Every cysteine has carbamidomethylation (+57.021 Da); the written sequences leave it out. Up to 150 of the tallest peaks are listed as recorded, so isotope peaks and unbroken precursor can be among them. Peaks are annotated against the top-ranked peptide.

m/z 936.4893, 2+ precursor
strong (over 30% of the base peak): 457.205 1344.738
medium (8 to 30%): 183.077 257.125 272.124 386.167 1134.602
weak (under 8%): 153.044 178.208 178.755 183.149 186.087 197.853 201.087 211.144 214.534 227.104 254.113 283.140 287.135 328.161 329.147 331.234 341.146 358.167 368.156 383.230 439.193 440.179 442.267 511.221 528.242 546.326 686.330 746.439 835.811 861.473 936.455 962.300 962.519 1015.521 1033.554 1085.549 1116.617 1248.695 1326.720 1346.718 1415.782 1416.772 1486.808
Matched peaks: 331.234 (y3 +ALK) | 546.326 (y5 +SQ) | 746.439 (y7 +SL) | 861.473 (y8 +D) | 962.519 (y9 +T) | 1033.554 (y10 +A) | 1134.602 (y11 +T) | 1344.738 (y13 +PI) | 1415.782 (y14 +A) | 1486.808 (y15 +A) | 201.087 (b2 +[Acetyl]-SA) | 272.124 (b3 +A) | 386.167 (b4 +N) | 457.205 (b5 +A) | 528.242 (b6 +A) | 442.267 (y4-NH3) | 1326.720 (y13-H2O) | 183.077 (b2-H2O) | 254.113 (b3-H2O) | 368.156 (b4-H2O) | 439.193 (b5-H2O) | 440.179 (b5-NH3) | 511.221 (b6-NH3) | 183.149 (int(PI-CO)) | 186.087 (int(AN)) | 211.144 (int(PI)) | 257.125 (int(AAN)) | 287.135 (int(SQA)) | 328.161 (int(AANA)) | 383.230 (int(APIT))
Plausible peptides: {"[Acetyl]-SAANAAPITATDSLSQALK": 0.99}
Elemental formula: C79H134N22O30
Monoisotopic mass: 1870.9636 Da
Explained intensity: 89%
Bonds covered: 12 of 18
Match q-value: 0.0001

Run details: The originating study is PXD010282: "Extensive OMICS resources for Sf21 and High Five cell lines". Species in the dataset: Spodoptera frugiperda and Trichoplusia ni. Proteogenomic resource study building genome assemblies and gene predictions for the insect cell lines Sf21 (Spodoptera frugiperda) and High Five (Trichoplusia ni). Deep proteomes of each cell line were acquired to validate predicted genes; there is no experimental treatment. Experimental condition: strain: High Five; material: cells; extract: tryptic peptides, high pH reversed-phase prefractionated; method: MaxQuant Andromeda peak list, HCD FTMS. The digest was prepared with trypsin. Fragment m/z values are singly charged equivalents where a charge could be assigned, and as recorded otherwise.